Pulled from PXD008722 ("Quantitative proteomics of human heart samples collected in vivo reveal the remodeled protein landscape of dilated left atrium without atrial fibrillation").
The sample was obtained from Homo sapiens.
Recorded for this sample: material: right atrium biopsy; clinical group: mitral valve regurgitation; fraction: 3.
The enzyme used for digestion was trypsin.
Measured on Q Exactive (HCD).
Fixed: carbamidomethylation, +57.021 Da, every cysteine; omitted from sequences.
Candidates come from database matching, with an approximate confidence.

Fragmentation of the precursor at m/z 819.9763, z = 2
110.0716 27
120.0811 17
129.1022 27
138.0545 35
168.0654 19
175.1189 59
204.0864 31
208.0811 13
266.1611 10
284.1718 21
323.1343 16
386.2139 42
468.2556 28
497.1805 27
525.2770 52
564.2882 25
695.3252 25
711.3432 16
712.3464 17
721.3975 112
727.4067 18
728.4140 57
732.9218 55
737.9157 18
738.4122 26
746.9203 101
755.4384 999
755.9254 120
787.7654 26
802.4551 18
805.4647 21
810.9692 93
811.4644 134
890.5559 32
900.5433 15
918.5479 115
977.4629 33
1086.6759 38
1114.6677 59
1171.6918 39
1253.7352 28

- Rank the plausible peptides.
  RTQPPPKLPVGPSHK
P(correct): 99%

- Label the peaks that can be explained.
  [(110.0716, "imm(H)"), (129.1022, "y1-H2O"), (266.1611, "y2-H2O"), (284.1718, "y2"), (386.2139, "b3"), (468.2556, "y4"), (525.2770, "y5"), (721.3975, "y7"), (732.9218, "y14-H2O 2+"), (737.9157, "b14-H2O 2+"), (738.4122, "b14-NH3 2+"), (746.9203, "b14 2+"), (805.4647, "b7"), (810.9692, "precursor-H2O 2+"), (811.4644, "precursor-NH3 2+"), (890.5559, "a8"), (900.5433, "b8-H2O"), (918.5479, "b8"), (1086.6759, "a10"), (1114.6677, "b10"), (1171.6918, "b11"), (1253.7352, "y12")]

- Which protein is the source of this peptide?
  NADH dehydrogenase [ubiquinone] 1 alpha subcomplex subunit 7 (NDUFA7, O95182), residues 34 to 48.

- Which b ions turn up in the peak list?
  b3, b7, b8, b10, b11 and b14.

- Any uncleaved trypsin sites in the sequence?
  Missed after R1 and K7; count 2.